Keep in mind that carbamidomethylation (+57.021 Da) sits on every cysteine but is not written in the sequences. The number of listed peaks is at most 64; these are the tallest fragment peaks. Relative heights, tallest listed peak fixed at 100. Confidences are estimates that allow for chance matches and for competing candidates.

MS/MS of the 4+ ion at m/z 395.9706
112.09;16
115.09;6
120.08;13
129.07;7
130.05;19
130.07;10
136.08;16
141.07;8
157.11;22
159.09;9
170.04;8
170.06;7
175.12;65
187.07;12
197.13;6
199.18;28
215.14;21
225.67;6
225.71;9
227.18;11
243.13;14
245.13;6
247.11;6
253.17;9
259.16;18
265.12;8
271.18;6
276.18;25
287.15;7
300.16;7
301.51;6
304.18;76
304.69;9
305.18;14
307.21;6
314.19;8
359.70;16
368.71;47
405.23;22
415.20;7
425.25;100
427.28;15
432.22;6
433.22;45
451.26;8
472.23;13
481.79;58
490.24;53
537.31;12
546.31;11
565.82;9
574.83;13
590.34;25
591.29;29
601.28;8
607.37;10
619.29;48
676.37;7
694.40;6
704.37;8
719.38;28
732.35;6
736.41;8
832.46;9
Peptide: RFEGELLEYLRR - 0.99
Formula: C71H113N21O20
Mass error: +3.9 ppm
Bonds covered: 8 of 11
Order not fixed by the main ion series: R1-F2, Y9-R11
Labelled peaks: y6++ = 425.25, b2+ = 304.18, y1+ = 175.12, y7++ = 481.79, b4+ = 490.24, b5+ = 619.29, y5++ = 368.71, b3+ = 433.22, a5+ = 591.29, y5-NH3+ = 719.38, internal-LL-CO = 199.18, a2+ = 276.18, y4-NH3+ = 590.34, a3+ = 405.23, y1-H2O+ = 157.11, internal-EL-CO = 215.14, immonium R-NH3 = 112.09, y5-H2O++ = 359.70, immonium Y = 136.08, y3-NH3+ = 427.28, internal-EL = 243.13, b4-H2O+ = 472.23, y9++ = 574.83, immonium F = 120.08, internal-EG = 187.07, y8-H2O++ = 537.31, internal-LL = 227.18, y8++ = 546.31, y4+ = 607.37, y9-H2O++ = 565.82, y2-NH3+ = 314.19, y5+ = 736.41, b5-H2O+ = 601.28, y11-NH3++ = 704.37, b2-NH3+ = 287.15, internal-GEL = 300.16, b3-H2O+ = 415.20

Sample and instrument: The analysed material came from Streptomyces peucetius subsp. caesius. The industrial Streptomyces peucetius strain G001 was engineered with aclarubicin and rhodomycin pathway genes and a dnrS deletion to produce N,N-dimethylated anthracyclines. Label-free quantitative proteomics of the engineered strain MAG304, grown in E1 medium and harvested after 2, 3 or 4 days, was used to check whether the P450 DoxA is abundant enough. Enzymatic digestion was performed using trypsin. Acquisition: HCD on Q Exactive HF.